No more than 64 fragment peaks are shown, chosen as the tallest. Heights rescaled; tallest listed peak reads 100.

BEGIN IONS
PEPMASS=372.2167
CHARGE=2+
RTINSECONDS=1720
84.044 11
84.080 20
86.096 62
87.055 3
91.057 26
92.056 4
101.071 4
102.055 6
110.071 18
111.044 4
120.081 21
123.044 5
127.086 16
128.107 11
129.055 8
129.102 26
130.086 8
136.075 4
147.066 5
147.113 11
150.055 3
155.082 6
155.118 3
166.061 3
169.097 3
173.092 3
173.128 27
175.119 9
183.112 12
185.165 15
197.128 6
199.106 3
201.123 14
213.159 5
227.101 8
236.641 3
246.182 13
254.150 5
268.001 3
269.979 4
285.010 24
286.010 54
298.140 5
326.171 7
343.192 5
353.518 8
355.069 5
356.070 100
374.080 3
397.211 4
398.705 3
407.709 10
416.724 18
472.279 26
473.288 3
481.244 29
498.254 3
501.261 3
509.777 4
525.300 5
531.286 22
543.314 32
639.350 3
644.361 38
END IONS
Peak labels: 147.113 (y1); 246.182 (y2); 472.279 (y4); 236.641 (y4++); 543.314 (y5); 644.361 (y6); 201.123 (b2); 498.254 (b5); 129.102 (y1-H2O); 130.086 (y1-NH3); 525.300 (y5-H2O); 183.112 (b2-H2O); 254.150 (b3-H2O); 173.128 (a2); 298.140 (int APE); 326.171 (int PEV); 84.044 (immonium E-H2O); 84.080 (immonium K-NH3); 102.055 (immonium E)
Best candidate: VTAPEVK
Confidence: 0.99
Mods: none | Elemental formula: C33H58N8O11 | Explained intensity: 33% | Bond coverage: 5 of 6 | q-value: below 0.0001 | Observed mass: 742.419 Da

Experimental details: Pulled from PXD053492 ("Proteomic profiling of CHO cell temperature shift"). The sample originates from Cricetulus griseus. Recorded for this sample: strain: CHO-K1 (monoclonal antibody producing); material: cells; medium: SFM-II; treatment: 37 °C (no shift). Proteins were proteolysed with trypsin. Which instrument and fragmentation? Orbitrap Eclipse and HCD.